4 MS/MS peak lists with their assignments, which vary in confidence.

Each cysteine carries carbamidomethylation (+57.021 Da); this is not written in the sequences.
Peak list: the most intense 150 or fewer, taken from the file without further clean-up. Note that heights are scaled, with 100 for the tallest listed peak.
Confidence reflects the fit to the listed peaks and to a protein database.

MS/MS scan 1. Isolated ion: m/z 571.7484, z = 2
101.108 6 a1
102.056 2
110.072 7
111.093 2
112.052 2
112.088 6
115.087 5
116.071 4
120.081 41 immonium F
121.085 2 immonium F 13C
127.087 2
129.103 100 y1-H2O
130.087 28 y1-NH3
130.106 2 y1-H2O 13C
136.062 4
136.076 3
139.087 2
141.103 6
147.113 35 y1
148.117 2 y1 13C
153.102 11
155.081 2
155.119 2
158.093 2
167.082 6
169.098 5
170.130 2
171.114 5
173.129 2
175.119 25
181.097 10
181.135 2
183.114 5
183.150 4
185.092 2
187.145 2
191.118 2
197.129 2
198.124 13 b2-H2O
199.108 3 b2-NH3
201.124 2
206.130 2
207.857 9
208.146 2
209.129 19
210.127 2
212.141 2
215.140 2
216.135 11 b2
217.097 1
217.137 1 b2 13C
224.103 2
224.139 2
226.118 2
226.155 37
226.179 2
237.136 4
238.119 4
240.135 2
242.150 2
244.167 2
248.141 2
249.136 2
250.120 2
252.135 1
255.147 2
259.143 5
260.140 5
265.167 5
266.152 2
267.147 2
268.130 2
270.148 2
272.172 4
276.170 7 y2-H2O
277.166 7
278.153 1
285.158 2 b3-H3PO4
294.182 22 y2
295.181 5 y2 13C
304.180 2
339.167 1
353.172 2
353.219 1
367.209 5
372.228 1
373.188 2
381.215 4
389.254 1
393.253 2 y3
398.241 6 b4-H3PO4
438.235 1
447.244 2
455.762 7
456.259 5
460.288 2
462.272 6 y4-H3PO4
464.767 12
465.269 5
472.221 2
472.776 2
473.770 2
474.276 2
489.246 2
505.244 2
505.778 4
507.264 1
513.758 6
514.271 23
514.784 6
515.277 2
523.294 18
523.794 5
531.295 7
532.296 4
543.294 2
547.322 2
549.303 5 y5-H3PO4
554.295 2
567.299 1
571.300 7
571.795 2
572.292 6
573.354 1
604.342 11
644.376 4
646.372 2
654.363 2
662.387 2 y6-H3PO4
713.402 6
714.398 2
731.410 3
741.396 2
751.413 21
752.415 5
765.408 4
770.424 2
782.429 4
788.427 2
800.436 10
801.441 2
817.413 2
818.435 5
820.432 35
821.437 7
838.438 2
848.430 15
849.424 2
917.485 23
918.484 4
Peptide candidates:
1. KSS[+79.9663]ISS[+79.9663]VFK | 0.65
2. KSS[+79.9663]IS[+79.9663]SVFK | 0.20
3. KS[+79.9663]SISS[+79.9663]VFK | 0.05
Too few site-determining ions to place the modification firmly.

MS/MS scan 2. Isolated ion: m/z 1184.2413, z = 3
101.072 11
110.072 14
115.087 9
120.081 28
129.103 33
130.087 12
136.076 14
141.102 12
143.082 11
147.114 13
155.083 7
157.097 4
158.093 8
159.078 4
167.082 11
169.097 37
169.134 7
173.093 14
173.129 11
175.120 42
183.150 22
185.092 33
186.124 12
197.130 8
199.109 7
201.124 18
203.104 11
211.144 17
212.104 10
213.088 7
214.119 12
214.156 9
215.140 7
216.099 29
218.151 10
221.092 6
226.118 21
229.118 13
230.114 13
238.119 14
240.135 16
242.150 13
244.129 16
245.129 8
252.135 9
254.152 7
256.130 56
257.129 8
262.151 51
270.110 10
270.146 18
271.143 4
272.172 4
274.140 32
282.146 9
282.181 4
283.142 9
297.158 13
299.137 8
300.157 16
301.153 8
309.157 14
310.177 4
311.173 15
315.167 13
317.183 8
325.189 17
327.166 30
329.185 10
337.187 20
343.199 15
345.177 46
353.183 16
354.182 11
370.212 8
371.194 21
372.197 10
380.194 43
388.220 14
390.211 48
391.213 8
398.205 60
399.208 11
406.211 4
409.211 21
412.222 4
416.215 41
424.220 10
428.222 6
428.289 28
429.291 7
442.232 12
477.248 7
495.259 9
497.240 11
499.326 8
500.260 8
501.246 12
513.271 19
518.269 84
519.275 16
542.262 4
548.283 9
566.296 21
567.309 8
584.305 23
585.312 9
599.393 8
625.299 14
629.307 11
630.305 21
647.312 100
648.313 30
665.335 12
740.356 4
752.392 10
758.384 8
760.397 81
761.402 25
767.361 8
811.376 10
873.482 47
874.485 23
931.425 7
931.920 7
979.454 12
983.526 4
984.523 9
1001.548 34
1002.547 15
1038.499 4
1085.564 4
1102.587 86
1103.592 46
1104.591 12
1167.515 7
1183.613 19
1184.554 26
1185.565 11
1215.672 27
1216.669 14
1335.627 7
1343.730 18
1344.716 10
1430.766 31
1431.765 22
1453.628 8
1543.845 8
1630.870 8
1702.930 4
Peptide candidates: unidentified

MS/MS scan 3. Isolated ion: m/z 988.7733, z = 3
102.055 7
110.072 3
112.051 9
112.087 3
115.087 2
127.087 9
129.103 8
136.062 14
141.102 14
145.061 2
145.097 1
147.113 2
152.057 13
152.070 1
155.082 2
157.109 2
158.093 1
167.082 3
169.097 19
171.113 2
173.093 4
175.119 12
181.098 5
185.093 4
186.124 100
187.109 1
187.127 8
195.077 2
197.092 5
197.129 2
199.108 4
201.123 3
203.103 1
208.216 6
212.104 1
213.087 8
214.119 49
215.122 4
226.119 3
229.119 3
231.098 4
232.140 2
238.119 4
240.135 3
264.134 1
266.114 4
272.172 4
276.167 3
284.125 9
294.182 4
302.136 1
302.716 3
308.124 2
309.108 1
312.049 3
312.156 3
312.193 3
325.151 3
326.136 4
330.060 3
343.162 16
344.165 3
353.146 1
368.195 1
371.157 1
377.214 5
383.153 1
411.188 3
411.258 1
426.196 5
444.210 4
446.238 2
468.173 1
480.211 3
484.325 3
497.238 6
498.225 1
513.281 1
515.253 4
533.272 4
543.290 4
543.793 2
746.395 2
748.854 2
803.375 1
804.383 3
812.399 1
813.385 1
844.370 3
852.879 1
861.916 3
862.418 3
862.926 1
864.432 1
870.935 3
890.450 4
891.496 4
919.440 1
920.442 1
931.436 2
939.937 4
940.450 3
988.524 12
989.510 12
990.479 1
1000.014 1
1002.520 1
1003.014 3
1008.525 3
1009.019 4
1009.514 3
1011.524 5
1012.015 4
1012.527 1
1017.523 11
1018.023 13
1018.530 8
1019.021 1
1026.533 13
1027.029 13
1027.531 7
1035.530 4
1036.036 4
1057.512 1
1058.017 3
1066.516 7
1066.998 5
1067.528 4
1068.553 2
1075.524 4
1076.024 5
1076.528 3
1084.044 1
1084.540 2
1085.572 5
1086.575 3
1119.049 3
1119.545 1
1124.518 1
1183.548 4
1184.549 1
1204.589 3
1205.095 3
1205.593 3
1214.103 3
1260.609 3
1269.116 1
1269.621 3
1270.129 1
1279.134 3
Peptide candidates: unidentified

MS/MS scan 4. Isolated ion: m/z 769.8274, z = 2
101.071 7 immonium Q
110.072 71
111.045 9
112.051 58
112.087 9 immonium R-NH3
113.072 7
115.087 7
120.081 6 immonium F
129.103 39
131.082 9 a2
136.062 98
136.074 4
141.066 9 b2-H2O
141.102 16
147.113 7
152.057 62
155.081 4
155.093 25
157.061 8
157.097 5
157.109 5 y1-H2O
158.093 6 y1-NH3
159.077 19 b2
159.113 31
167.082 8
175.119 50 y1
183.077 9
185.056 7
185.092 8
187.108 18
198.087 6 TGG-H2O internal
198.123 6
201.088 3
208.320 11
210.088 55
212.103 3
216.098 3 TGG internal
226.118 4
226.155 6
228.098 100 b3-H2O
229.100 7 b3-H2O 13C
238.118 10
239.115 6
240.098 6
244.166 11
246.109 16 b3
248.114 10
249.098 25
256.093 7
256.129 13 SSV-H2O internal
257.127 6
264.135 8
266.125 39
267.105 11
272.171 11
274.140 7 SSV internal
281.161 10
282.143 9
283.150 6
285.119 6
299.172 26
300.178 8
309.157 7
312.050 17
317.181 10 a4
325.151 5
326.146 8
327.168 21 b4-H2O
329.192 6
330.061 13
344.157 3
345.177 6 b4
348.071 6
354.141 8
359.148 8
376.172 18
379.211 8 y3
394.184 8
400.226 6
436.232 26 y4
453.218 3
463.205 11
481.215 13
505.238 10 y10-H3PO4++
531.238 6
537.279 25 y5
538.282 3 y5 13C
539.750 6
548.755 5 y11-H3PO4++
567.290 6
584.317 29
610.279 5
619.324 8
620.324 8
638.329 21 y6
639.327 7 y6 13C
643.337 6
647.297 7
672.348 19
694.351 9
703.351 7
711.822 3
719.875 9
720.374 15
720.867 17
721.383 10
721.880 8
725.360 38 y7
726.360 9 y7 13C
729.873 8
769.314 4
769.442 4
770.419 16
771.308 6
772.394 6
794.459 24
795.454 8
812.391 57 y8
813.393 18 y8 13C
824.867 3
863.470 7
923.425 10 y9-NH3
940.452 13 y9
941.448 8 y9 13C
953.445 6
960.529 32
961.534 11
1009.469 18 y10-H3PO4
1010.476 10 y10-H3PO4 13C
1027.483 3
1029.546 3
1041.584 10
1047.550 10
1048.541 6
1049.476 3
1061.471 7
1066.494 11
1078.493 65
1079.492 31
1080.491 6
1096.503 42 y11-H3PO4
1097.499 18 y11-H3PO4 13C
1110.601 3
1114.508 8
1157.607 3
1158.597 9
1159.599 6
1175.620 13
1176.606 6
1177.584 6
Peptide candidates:
1. ASSVSS[+79.9663]QSSTTGGFR | 0.95
Mods: phosphorylation on S6
Share of listed intensity explained: 31%
Stretches of unproven order: A1-S2, S5-S6, G13-F14

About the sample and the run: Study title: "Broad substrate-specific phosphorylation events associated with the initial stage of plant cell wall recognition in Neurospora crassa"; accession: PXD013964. The analysed material came from Neurospora crassa. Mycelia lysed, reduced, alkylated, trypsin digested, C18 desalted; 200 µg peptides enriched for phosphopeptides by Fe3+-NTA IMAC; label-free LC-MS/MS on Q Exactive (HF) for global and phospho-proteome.